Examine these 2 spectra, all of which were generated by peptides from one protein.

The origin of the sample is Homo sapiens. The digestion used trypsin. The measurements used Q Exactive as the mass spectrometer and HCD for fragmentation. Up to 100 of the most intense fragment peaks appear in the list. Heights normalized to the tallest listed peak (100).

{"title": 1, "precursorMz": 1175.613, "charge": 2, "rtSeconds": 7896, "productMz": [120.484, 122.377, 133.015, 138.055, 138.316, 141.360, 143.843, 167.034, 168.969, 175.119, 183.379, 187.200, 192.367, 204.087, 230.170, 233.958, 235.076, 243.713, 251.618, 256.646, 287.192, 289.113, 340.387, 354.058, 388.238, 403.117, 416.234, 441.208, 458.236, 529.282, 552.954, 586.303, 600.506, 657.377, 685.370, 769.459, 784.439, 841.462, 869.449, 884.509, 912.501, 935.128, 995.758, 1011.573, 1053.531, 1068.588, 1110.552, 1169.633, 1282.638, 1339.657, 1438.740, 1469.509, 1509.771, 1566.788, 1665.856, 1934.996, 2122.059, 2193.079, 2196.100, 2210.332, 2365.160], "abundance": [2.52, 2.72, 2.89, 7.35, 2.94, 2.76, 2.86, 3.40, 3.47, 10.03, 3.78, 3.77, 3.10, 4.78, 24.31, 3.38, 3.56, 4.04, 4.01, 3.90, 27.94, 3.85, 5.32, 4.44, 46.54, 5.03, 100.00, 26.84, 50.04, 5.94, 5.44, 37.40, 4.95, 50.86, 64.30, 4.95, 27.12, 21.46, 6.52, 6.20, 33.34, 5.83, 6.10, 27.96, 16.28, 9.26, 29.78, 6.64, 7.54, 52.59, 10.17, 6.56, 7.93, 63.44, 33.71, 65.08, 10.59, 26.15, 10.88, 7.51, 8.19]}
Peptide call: [TMT6plex]-GEP[Oxidation]GVVGAVGTAGPSGPSGLPGER
ID confidence: fairly confident
Explained peaks: {"y1+": 175.119, "y4+": 458.236, "y9+": 869.449, "y11+": 1053.531, "y12+": 1110.552, "y14+": 1282.638, "y15+": 1339.657, "y16+": 1438.740, "y17+": 1509.771, "y18+": 1566.788, "y19+": 1665.856, "y22+": 1934.996, "b1+": 287.192, "b2+": 416.234, "b3+": 529.282, "b4+": 586.303, "b5+": 685.370, "b6+": 784.439, "b7+": 841.462, "b8+": 912.501, "b9+": 1011.573, "b10+": 1068.588, "b11+": 1169.633, "y4-NH3+": 441.208, "a2+": 388.238, "a5+": 657.377, "a8+": 884.509, "cleaved tag": 230.170}

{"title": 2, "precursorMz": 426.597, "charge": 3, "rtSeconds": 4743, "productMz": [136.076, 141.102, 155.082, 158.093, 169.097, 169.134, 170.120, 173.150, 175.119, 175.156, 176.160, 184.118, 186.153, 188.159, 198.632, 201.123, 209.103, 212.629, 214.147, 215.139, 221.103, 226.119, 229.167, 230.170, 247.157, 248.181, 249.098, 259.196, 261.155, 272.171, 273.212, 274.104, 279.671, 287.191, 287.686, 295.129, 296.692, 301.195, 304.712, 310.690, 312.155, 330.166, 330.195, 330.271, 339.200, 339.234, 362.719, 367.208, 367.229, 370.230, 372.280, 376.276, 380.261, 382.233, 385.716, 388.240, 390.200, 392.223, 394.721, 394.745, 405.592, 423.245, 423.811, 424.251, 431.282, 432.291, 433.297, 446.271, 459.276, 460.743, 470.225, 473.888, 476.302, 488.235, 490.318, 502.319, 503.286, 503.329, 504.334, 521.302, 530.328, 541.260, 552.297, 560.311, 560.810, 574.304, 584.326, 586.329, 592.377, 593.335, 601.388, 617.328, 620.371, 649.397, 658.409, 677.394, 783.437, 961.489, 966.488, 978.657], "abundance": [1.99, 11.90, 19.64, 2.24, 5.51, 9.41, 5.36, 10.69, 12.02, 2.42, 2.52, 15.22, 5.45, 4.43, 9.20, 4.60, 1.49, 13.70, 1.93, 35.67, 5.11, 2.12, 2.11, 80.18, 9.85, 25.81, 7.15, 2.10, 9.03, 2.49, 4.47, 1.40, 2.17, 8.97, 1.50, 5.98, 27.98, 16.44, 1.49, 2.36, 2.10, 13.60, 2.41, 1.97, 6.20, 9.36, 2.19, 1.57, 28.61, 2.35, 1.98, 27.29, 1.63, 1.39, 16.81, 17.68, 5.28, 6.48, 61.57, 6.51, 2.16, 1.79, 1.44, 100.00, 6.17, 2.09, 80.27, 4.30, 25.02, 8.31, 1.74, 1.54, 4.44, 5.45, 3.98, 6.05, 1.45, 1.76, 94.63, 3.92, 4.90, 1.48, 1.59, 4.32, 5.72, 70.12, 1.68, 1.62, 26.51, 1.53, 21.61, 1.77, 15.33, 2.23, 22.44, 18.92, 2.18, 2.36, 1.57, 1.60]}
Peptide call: [TMT6plex]-HGPVGPAGK[TMT6plex]
ID confidence: confident
Explained peaks: {"y1+": 376.276, "y2+": 433.297, "y3+": 504.334, "y4+": 601.388, "y4++": 301.195, "y5+": 658.409, "b1+": 367.229, "b1++": 184.118, "b2+": 424.251, "b2++": 212.629, "b3+": 521.302, "b3++": 261.155, "b4+": 620.371, "b4++": 310.690, "b5+": 677.394, "b5++": 339.200, "b7++": 423.245, "b5-H2O++": 330.195, "a1+": 339.234, "a4+": 592.377, "a5+": 649.397, "int PA-CO": 141.102, "int GP": 155.082, "int PA": 169.097, "int GPA": 226.119, "cleaved tag": 230.170}

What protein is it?
Collagen alpha-2(I) chain (COL1A2, P08123).

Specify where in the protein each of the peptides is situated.
GEPGVVGAVGTAGPSGPSGLPGER (622-645), HGPVGPAGK (966-974).

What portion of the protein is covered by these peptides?
Covered: 33 of 1366 residues = 2%.